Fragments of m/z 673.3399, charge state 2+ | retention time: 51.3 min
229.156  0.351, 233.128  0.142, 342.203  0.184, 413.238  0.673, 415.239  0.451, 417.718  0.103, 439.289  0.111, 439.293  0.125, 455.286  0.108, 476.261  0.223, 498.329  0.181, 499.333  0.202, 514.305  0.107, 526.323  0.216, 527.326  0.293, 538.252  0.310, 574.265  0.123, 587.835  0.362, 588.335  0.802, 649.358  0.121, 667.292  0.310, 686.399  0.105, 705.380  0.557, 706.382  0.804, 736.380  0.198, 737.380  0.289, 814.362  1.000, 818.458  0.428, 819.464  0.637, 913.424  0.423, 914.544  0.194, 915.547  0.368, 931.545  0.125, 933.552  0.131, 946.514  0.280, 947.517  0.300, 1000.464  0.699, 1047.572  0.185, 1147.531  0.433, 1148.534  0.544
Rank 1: VVFSVFEDEFK
Estimated probability: 0.99
Molecular formula: C65H92N12O19 | Monoisotopic mass: 1344.6602 Da | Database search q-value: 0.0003 | Precursor neutral mass: 1344.665 Da | Residues whose order the peaks leave open: D8-K11
Peaks accounted for:
538.252,y4
667.292,y5 +E
814.362,y6 +F
913.424,y7 +V
1000.464,y8 +S
1147.531,y9 +F
574.265,y9(2+)
415.239,b4-H2O
514.305,b5-H2O
1148.534,y9+i
Probable co-eluting peptide: ALLDIIGTDALTK/2 at m/z 672.39, with b4 413.238, b5 526.323, y7 705.380, y8 818.458, y9 931.545

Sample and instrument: Species sampled: Phocaeicola dorei CL02T00C15. Sample details: strain: CL02T00C15; medium: SAB+ broth. Digestion: trypsin. Acquisition was done on timsTOF Pro.